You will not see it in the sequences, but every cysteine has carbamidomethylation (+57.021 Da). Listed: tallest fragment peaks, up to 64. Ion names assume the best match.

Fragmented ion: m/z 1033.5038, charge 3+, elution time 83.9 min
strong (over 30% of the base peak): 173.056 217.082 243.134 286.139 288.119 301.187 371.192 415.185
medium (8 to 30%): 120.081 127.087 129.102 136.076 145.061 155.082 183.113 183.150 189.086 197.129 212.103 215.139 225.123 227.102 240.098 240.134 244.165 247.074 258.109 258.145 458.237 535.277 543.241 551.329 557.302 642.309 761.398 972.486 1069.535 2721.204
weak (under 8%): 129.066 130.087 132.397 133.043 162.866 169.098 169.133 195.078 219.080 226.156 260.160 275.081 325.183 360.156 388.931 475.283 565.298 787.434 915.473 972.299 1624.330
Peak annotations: 244.165: y2 +PK, 301.187: y3 +G, 557.302: y6 +GAQ, 761.398: y8 +GF, 915.473: y10 +PG, 458.237: y10²⁺, 972.486: y11 +G, 1069.535: y12 +P, 535.277: y12²⁺, 173.056: b1 +(+43.01)-E, 286.139: b2 +L, 415.185: b3 +E, 543.241: b4 +Q, 642.309: b5 +V, 129.102: y1-H2O, 130.087: y1-NH3, 226.156: y2-H2O, 145.061: a1, 258.145: a2, 127.087: int(GP-CO), 129.066: int(GA), 155.082: int(GP), 212.103: int(NP), 215.139: int(LE-CO), 225.123: int(LE-H2O), 240.098: int(EQ-H2O), 243.134: int(LE), 258.109: int(EQ), 275.081: int(CN), 371.192: int(LEQ), 120.081: immonium F, 133.043: immonium C(cam), 136.076: immonium Y
Candidates:
#1 (+43.01)-ELEQVCNPIISGLYQGAGGPGPGGFGAQGPK, 40%
Observed mass: 3097.490 Da

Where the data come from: Derived from Homo sapiens. The study maps proteins that co-purify with FLAG-tagged RAD52 in HEK293T cells and asks how the interactome changes when CPSF6 is depleted by shRNA. RAD52-FLAG pulldowns from CPSF6-knockdown and control-shRNA cells are compared, with an empty-vector FLAG pulldown as background control. Conditions of this sample: strain: HEK293T; material: cells; genotype: control shRNA; treatment: RAD52-FLAG bait; extract: anti-FLAG immunoprecipitation. Proteins were digested with trypsin. Mass spectrometer: Q Exactive. Fragmentation method: HCD.